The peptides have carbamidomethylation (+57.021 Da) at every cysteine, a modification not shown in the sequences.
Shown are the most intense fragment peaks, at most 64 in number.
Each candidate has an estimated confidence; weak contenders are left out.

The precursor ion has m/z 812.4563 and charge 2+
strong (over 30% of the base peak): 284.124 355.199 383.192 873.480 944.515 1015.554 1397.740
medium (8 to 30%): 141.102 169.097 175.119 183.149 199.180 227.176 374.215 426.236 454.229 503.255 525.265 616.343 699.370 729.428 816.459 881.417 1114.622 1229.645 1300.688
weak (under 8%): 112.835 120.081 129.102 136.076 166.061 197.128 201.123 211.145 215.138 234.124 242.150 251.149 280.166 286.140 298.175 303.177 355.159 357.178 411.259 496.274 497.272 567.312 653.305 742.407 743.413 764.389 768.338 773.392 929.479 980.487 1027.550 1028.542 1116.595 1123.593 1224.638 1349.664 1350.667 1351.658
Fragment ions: 284.124: internal PAD; 1015.554: y10; 873.480: y8; 944.515: y9; 383.192: internal PADV; 1397.740: y14; 199.180: a2; 1229.645: y12; 454.229: internal PADVA; 1114.622: y11; 169.097: internal PA; 816.459: y7; 141.102: internal PA-CO; 616.343: y5; 175.119: y1; 699.370: y14²⁺; 729.428: y6; 1300.688: y13; 525.265: internal PADVAA; 374.215: y3; 503.255: y4; 183.149: internal IP-CO; 227.176: b2; 211.145: internal IP; 286.140: internal ADV; 357.178: internal ADVA; 242.150: internal VAA; 201.123: internal SI; 303.177: y2
Call: LIPADVAAGSIIEAQR
Estimated confidence: confident, 99%
Also possible: -
Share of listed intensity explained: 78% | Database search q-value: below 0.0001 | Species: Drosophila melanogaster

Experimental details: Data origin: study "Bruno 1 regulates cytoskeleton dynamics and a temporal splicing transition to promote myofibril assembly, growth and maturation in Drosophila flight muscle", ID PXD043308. Organism of origin: Drosophila melanogaster. Digest: trypsin. MS instrument: Q Exactive HF | fragmentation: HCD.